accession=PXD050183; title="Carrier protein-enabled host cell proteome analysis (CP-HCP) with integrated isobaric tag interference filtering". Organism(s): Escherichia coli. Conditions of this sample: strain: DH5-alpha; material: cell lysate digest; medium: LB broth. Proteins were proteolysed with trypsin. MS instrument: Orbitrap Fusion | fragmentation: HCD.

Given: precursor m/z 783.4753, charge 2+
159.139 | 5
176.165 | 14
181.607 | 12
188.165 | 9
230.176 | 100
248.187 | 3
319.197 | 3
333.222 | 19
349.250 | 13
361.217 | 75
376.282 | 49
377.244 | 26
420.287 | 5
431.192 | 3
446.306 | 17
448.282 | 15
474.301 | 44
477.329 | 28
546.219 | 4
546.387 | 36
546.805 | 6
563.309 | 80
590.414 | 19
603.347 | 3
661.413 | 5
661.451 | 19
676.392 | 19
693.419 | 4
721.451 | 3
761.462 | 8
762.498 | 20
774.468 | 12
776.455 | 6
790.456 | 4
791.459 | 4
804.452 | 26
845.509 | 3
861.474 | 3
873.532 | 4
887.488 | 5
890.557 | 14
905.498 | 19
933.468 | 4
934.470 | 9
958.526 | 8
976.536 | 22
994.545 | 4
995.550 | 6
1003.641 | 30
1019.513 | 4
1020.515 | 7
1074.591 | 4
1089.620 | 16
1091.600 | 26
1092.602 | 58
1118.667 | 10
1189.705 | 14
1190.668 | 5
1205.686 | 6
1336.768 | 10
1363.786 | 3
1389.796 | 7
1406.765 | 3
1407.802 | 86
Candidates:
1. [TMT6plex]-FADLQTALTK[TMT6plex] [0.99]
Mods: a TMT 6/10/11-plex tag on the N-terminus and a TMT 6/10/11-plex tag on K10
Chemical formula: C66[13C]8H122N14[15N]2O20
Monoisotopic mass: 1564.9230 Da
Precursor mass error: +8.3 ppm
Matched intensity: 44%
Protein: Uronate isomerase (uxaC, Q8XAI7)
Taxon: Escherichia coli
Neutral mass: 1564.936 Da
Residues the ladder does not order: none
Identified fragments:
a1 349.250
y1 376.282
b1 377.244
a2 420.287
b2 448.282
y2 477.329
b3 563.309
y3 590.414
y4 661.451
b4 676.392
y5 762.498
precursor-H2O^2 774.468
a5 776.455
b5 804.452
y6-NH3 873.532
b6-H2O 887.488
y6 890.557
b6 905.498
b7-H2O 958.526
b7 976.536
y7 1003.641
b8 1089.620
y8 1118.667
y9 1189.705
b9 1190.668
Further peaks fit a co-eluting peptide: [TMT6plex]-MIPGFEDGIK[TMT6plex], charge 2, m/z 782.95; its peaks: b2 474.301, y3 546.387, y4 661.413, y5 790.456, y7 994.545, b7 1019.513, y8 1091.600